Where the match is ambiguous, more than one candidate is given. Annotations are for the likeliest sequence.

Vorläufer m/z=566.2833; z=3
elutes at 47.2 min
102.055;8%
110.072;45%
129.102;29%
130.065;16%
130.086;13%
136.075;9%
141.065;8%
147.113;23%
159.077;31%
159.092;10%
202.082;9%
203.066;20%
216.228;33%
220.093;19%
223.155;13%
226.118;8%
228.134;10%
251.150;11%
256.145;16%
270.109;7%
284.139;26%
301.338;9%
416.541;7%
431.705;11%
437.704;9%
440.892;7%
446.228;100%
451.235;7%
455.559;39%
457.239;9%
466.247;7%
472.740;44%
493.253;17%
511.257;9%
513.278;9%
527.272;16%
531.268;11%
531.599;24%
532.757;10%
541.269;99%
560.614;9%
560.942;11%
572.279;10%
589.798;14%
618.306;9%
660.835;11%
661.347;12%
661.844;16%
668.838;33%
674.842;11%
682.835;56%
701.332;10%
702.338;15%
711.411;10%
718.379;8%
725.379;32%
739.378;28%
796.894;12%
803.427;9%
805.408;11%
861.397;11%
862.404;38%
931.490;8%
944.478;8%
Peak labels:
102.055: imm(E)
110.072: imm(H)
141.065: AS-H2O internal
159.077: AS internal
159.092: imm(W)
202.082: y2-H2O+
203.066: y2-NH3+
220.093: y2+
228.134: LN internal
256.145: PW-CO internal
284.139: PW internal
446.228: y7-H2O++
472.740: b9++
532.757: b10-NH3++
541.269: b10++
572.279: b6+
589.798: b11++
682.835: b12++
739.378: b13++
944.478: b9+
Proposed peptides:
1. RASAGECLRHPWLNS - fairly high, 90%
Calculated mass: 1695.8264 Da
Explained intensity: 48%
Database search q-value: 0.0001
Protein match: SRSF protein kinase 2 (Srpk2, O54781)
Residues: 667-681
Residues whose order the peaks leave open: R1-E6, C7-R9, N14-S15

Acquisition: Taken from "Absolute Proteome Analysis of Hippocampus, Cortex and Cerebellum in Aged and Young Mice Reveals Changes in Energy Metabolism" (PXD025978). Species of origin: Mus musculus. Recorded for this sample: strain: C57BL/10J; extract: SDS lysate, MED FASP LysC and trypsin digest. Peptides were generated by digestion with trypsin. The instrument was Q Exactive HF, and the fragmentation method was HCD.